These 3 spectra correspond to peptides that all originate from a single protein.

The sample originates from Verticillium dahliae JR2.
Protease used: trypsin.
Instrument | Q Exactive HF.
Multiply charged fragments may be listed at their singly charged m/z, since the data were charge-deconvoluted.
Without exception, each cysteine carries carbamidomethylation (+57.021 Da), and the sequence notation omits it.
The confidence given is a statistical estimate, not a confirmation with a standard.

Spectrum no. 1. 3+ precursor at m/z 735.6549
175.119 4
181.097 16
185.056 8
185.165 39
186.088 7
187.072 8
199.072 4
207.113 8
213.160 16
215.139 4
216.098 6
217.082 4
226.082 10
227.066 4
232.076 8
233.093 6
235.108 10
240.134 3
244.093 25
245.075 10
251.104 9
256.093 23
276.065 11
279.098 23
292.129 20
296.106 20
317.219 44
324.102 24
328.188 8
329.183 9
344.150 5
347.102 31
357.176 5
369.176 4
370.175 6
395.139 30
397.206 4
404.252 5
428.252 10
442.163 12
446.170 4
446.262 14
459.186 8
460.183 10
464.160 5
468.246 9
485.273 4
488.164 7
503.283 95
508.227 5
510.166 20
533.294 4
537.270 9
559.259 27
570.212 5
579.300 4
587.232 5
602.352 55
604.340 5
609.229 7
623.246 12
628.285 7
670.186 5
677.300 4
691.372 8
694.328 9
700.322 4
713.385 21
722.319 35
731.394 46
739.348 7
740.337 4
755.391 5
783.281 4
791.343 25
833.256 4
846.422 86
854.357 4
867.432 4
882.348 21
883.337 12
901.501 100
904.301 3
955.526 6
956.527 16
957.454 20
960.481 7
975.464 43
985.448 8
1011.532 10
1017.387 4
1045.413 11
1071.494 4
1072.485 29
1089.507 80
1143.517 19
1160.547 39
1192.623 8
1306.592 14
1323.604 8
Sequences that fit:
- LVDCAYCYANEDEVGEGLK (confidence 0.99)
Peak assignments:
a2	185.165
int. AN	186.088
int. GE	187.072
int. AY-CO	207.113
b2	213.160
int. NE-CO	216.098
int. ED-CO	217.082
int. NE-H2O	226.082
int. ED-H2O	227.066
int. CA	232.076
int. AY	235.108
int. NE	244.093
int. ED	245.075
int. DC	276.065
int. YC-CO	296.106
y3	317.219
int. YC	324.102
b3	328.188
int. DCA	347.102
int. GEGL	357.176
int. CAY	395.139
y4-H2O	428.252
int. VDCA	446.170
y4	446.262
y5-H2O	485.273
int. NEDE	488.164
y5	503.283
int. DCAY	510.166
b5	559.259
y6	602.352
a6	694.328
y7-H2O	713.385
b6	722.319
y7	731.394
y8	846.422
a7	854.357
b7	882.348
y9-H2O	957.454
y9	975.464
b8	1045.413
y10-H2O	1071.494
y10-NH3	1072.485
y10	1089.507
y11-NH3	1143.517
y11	1160.547
y12-NH3	1306.592
y12	1323.604

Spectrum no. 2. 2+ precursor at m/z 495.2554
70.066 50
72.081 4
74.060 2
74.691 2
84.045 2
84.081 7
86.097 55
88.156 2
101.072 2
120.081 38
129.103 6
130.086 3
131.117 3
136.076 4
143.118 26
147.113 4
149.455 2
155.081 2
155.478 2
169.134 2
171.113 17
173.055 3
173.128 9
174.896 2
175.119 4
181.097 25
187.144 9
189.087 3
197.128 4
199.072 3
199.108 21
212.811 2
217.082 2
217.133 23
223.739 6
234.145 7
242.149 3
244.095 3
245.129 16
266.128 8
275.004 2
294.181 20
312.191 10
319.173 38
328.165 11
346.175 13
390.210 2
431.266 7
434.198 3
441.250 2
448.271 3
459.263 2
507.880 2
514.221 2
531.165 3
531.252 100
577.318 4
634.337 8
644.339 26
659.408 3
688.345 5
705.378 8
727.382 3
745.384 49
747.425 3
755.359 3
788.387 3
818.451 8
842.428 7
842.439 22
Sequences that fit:
- FPTLPDGSR (confidence 0.99)
Peak assignments:
immonium P	70.066
immonium T	74.060
immonium L/I	86.097
immonium F	120.081
int. PT-CO	171.113
int. DG	173.055
y1	175.119
int. PT-H2O	181.097
int. PT	199.108
a2	217.133
b2	245.129
y5^2	266.128
int. PTL-H2O	294.181
int. PTL	312.191
y3	319.173
b3-H2O	328.165
b3	346.175
a4	431.266
y4	434.198
b4-H2O	441.250
b4	459.263
y5-NH3	514.221
y5	531.252
y6	644.339
y7-H2O	727.382
y7	745.384
y8	842.439

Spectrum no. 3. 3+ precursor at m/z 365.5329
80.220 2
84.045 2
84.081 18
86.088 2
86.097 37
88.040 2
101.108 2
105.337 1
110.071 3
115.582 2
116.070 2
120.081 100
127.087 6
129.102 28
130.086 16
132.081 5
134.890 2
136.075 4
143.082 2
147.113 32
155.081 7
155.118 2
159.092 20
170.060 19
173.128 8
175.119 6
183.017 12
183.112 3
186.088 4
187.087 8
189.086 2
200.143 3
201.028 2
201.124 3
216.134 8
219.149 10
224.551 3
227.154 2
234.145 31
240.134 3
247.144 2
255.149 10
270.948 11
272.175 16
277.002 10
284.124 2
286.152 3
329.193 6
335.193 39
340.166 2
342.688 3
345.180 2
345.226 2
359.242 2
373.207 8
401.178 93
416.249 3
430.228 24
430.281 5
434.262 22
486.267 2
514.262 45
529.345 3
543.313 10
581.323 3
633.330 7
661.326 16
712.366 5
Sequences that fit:
- REDIFVTSK (confidence 0.99)
Peak assignments:
immonium E-H2O	84.045
immonium K-NH3	84.081
immonium L/I	86.097
immonium D	88.040
immonium K	101.108
immonium F	120.081
y1-H2O	129.102
y1-NH3	130.086
y1	147.113
int. VT-CO	173.128
int. VT-H2O	183.112
int. TS	189.086
int. VT	201.124
y2-H2O	216.134
int. FV-CO	219.149
y2	234.145
int. FV	247.144
b2	286.152
y3	335.193
b3	401.178
y4-H2O	416.249
y4	434.262
a4	486.267
b4	514.262
b5	661.326

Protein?
NADP-dependent oxidoreductase domain-containing protein (BJF96_g9469, A0A2J8DSQ4).

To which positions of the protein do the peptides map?
LVDCAYCYANEDEVGEGLK (43-61), REDIFVTSK (70-78), FPTLPDGSR (126-134).

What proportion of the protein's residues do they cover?
Of the 312 residues in the protein, the peptides cover 37, or 12%.